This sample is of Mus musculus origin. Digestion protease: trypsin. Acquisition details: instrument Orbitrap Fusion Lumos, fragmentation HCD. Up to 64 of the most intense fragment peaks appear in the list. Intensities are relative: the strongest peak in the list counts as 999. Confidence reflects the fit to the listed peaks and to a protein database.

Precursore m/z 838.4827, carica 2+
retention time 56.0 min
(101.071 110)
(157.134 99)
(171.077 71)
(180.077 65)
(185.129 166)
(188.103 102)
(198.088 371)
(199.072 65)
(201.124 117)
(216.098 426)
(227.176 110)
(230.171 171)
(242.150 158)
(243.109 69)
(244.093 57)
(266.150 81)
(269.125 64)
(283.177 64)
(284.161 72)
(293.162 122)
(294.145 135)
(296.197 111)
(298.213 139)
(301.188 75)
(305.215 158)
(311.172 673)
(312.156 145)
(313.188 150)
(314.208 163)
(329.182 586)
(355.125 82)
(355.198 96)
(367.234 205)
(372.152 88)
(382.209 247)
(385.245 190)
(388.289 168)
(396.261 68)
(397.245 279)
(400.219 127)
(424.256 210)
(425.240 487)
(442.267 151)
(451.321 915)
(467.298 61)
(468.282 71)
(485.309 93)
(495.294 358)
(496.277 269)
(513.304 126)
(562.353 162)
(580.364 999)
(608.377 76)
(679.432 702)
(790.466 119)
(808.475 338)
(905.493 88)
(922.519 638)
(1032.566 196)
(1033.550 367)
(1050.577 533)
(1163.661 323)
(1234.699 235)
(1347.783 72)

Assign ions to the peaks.
* 451.321 = y1
* 580.364 = y2
* 679.432 = y3
* 808.475 = y4
* 922.519 = y5
* 1050.577 = y6
* 1163.661 = y7
* 1234.699 = y8
* 1347.783 = y9
* 216.098 = b2
* 329.182 = b3
* 442.267 = b4
* 513.304 = b5
* 562.353 = y2-H2O
* 790.466 = y4-H2O
* 905.493 = y5-NH3
* 1032.566 = y6-H2O
* 1033.550 = y6-NH3
* 198.088 = b2-H2O
* 199.072 = b2-NH3
* 311.172 = b3-H2O
* 312.156 = b3-NH3
* 424.256 = b4-H2O
* 425.240 = b4-NH3
* 495.294 = b5-H2O
* 496.277 = b5-NH3
* 608.377 = b6-H2O
* 101.071 = a1
* 188.103 = a2
* 301.188 = a3
* 485.309 = a5
* 157.134 = internal LA-CO
* 185.129 = internal LA
* 201.124 = internal SI
* 227.176 = internal IL
* 242.150 = internal IQ
* 243.109 = internal QN
* 244.093 = internal NE
* 296.197 = internal SIL-H2O
* 298.213 = internal ILA
* 313.188 = internal AIQ
* 314.208 = internal SIL
* 372.152 = internal QNE
* 385.245 = internal SILA
* 305.215 = tag ion

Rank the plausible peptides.
QSILAIQNEVEK[TMTpro]
Reliability: 99%
Next best: none in contention

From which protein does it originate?
Alpha-actinin-2 (Actn2, Q9JI91), residues 573 to 584.

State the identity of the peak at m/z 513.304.
The ion b5 gives the peak at m/z 513.304; it corresponds to the first 5 residues (QSILA), charge 1+.

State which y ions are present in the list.
y1, y2, y3, y4, y5, y6, y7, y8 and y9.

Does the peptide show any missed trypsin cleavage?
Zero missed sites.